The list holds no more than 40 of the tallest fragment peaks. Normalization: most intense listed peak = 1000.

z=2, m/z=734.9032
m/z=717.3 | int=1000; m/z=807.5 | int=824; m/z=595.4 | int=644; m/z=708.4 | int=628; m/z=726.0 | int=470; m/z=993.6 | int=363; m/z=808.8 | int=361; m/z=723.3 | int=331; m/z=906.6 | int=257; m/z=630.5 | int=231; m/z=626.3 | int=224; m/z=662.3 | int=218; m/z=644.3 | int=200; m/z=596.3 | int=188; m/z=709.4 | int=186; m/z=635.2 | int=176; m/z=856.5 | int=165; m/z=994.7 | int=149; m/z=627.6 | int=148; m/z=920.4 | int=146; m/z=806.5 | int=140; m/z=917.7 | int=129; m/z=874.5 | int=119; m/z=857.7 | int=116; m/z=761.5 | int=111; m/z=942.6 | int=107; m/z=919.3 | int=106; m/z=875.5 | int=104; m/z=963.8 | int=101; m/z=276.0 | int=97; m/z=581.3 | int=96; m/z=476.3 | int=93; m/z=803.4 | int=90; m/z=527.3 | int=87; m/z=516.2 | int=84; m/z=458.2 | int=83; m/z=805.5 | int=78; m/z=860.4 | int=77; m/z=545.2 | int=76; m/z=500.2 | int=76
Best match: EAFQSVVLPAFEK[Label:2H(4)] - 99%
Bonds covered: 6 of 12 | From protein: Enhancer of mRNA-decapping protein 4 (EDC4, Q6P2E9) | Organism: Homo sapiens | Precursor neutral mass: 1467.792 Da
Peaks accounted for: 595.4 -> y5, 708.4 -> y6 +L, 807.5 -> y7 +V, 906.6 -> y8 +V, 993.6 -> y9 +S, 635.2 -> y11++ +FQ, 476.3 -> b4, 662.3 -> b6 +SV, 761.5 -> b7 +V, 874.5 -> b8 +L, 458.2 -> b4-H2O, 545.2 -> b5-H2O, 644.3 -> b6-H2O, 856.5 -> b8-H2O, 726.0 -> parent-H2O++, 596.3 -> y5 M+1, 709.4 -> y6 M+1, 994.7 -> y9 M+1

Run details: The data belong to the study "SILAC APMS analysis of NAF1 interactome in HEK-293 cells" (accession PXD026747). The sample was taken from Homo sapiens. Affinity purification of GFP-tagged H/ACA RNP proteins (NAF1, NHP2, GAR1) from inducible HEK293 cells with SILAC labelling against control cells without the tagged protein. The aim is to map the interactome and the assembly intermediates of box H/ACA RNPs. The sample: strain: Flp-In T-REx 293; material: cells; time: 3 h induction. Cleavage enzyme: trypsin. Spectra from LTQ Orbitrap Elite. MS2 resolution: low (0.5 m/z tolerance).